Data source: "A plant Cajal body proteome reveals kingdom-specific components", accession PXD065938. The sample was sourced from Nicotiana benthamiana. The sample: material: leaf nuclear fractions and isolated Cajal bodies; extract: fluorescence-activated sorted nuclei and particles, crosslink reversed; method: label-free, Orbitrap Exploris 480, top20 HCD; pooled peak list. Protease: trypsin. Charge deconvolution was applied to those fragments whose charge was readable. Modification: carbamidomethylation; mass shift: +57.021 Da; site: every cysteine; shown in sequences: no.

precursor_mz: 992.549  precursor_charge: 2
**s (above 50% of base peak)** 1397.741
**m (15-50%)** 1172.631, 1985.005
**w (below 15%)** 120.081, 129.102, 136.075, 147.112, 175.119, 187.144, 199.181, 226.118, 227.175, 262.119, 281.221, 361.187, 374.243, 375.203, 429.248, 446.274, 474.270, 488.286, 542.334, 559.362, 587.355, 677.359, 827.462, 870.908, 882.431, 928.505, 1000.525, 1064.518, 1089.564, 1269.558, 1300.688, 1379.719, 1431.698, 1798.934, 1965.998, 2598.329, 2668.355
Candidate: IIFNVPGAPFTPVDANALK (high, 99%)
Modified residues: none | Explained intensity: 68% | Bonds covered: 9 of 18
Peaks accounted for: 120.08 is F immonium; 129.10 is y1-H2O; 147.11 is y1; 199.18 is a2; 226.12 is internal PGA; 227.18 is b2; 262.12 is internal FN; 361.19 is internal FNV; 374.24 is b3; 375.20 is internal IFN; 474.27 is internal IFNV; 488.29 is b4; 559.36 is a5; 587.36 is b5; 827.46 is y8; 928.51 is y9; 1172.63 is y11; 1300.69 is y13; 1379.72 is y14-H2O; 1397.74 is y14